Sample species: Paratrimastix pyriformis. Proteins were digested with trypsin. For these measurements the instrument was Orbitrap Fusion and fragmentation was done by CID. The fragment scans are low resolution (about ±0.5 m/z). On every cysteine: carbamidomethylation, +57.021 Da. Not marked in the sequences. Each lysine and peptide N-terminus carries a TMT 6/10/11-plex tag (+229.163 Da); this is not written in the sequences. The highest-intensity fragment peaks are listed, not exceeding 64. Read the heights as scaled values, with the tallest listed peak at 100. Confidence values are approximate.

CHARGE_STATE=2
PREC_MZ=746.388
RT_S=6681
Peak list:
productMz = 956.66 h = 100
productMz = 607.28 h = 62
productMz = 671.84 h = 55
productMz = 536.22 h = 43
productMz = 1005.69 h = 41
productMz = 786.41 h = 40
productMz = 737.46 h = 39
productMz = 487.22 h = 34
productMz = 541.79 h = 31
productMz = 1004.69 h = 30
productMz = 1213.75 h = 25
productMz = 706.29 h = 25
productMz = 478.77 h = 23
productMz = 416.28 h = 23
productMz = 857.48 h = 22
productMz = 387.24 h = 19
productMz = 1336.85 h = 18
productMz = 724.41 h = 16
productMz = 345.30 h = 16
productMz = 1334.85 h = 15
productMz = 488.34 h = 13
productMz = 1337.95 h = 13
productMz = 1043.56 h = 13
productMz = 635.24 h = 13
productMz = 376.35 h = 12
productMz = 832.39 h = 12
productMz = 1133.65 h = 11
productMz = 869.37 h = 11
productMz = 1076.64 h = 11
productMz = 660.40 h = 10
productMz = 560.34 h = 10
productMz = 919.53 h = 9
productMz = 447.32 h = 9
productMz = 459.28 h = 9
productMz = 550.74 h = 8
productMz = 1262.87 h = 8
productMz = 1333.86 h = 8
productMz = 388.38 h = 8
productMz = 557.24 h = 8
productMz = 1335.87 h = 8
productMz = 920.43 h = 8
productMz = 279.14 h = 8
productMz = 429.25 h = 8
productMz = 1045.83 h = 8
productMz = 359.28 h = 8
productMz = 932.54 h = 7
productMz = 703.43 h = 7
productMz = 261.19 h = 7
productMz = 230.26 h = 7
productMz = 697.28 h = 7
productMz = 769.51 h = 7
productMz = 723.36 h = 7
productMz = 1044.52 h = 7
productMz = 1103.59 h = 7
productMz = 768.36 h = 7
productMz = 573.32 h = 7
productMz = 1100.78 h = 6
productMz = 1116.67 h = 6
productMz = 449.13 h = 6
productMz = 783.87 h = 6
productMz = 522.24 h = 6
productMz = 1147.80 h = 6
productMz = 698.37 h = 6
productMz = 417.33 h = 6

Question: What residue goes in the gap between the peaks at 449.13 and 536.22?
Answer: The interval measures 87.09 and matches serine (S), residue mass 87.03.

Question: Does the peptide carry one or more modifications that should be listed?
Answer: No reportable modification.

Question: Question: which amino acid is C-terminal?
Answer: Methionine, symbol M.

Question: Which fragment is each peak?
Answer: y2+ = 279.14, y4+ = 449.13, y5+ = 536.22, y6+ = 635.24, y7+ = 706.29, y10+ = 919.53, b4+ = 573.32, b7+ = 786.41, b8+ = 857.48, b9+ = 956.66, b10+ = 1043.56, b12+ = 1213.75, y2-H2O+ = 261.19, b7-H2O+ = 768.36, b7-NH3+ = 769.51, precursor-H2O++ = 737.46, b10+ isotope = 1044.52

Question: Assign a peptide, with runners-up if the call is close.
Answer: ASNAGGVAVSGLEM [firm, 99%]

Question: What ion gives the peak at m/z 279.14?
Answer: Peak m/z 279.14 -> y2+: the last 2 residues (EM), charge 1+.

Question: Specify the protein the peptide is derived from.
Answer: Glutamate dehydrogenase (PAPYR_6291, A0ABQ8UHX7), residues 370 to 383 (shared; other genes: 1).

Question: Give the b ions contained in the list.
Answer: b4, b7, b8, b9, b10 and b12.

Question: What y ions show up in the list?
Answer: y2, y4, y5, y6, y7 and y10.